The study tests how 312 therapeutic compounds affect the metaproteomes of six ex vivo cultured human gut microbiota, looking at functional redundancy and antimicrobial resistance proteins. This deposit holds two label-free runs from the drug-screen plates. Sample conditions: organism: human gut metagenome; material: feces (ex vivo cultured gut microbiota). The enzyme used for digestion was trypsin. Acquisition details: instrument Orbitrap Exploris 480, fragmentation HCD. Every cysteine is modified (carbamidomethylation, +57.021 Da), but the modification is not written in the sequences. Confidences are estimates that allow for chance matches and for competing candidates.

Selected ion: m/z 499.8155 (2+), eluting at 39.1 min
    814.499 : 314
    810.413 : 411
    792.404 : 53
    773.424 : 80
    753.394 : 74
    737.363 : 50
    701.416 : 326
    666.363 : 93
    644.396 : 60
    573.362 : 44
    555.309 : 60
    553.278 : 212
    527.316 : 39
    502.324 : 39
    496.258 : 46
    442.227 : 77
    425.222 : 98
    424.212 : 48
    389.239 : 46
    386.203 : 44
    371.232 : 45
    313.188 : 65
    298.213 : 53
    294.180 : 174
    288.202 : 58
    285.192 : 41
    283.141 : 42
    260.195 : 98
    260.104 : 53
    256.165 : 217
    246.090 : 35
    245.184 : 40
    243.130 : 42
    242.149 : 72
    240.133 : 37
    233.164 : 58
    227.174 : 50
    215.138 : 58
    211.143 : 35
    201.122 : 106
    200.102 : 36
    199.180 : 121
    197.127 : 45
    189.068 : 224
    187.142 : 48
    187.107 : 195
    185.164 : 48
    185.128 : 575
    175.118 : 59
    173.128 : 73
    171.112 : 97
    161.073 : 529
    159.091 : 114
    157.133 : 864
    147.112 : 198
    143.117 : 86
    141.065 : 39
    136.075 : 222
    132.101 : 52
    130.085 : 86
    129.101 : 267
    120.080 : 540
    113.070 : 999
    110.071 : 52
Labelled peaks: a2 = 157.133, b2 = 185.128, y7 = 701.416, y8 = 814.499, y1-H2O = 129.101, AAL internal = 256.165, y1 = 147.112, y2 = 260.195, y1-NH3 = 130.085, LGA internal = 242.149, LGAA internal = 313.188, y6 = 644.396, b3 = 298.213, y3 = 389.239, y3-H2O = 371.232, y5 = 573.362, y4 = 502.324, GAA internal = 200.102
Suggested sequence: AILGAALELK
Estimated confidence: 0.50
Competing matches: AILGAAIELK, probability 0.50
I/L variants: identical fragment masses.
Neutral mass: 997.616 Da